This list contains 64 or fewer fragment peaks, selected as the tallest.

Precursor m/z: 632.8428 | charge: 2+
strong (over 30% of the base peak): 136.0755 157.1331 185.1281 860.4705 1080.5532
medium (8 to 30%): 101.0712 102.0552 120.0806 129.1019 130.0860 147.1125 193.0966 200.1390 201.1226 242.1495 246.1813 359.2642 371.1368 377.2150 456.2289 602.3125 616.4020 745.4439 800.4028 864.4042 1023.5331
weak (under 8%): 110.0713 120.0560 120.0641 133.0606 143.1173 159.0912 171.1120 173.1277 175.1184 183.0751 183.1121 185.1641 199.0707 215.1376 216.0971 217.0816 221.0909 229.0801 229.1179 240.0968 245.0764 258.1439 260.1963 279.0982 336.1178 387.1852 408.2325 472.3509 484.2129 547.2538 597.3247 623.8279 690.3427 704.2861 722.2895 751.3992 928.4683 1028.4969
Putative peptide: ALGYDEGSIIVK (prob. 99%)
Formula: C57H93N13O19; Calculated monoisotopic mass: 1263.6711 Da; Matched intensity: 74%; Protein match: Coatomer subunit beta' (COPB2, P35606); Residues: 287-298; Organism: Homo sapiens; Neutral mass: 1263.671 Da; Order not shown by the fragments: G7-S8
Identified fragments: 147.1125 (y1) | 246.1813 (y2) | 359.2642 (y3) | 472.3509 (y4) | 616.4020 (y6) | 745.4439 (y7) | 860.4705 (y8) | 1023.5331 (y9) | 1080.5532 (y10) | 597.3247 (y11^2+) | 185.1281 (b2) | 242.1495 (b3) | 129.1019 (y1-H2O) | 130.0860 (y1-NH3) | 157.1331 (a2) | 143.1173 (internal-LG-CO) | 171.1120 (internal-LG) | 173.1277 (internal-SI-CO) | 183.1121 (internal-SI-H2O) | 193.0966 (internal-GY-CO) | 201.1226 (internal-SI) | 217.0816 (internal-DE-CO) | 221.0909 (internal-GY) | 245.0764 (internal-DE) | 258.1439 (internal-GSI) | 279.0982 (internal-YD) | 336.1178 (internal-GYD) | 387.1852 (internal-EGSI) | 102.0552 (E immonium) | 136.0755 (Y immonium)

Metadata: Material from Homo sapiens was analysed. Conditions of this sample: fraction: 03. Fragmentation was carried out by HCD.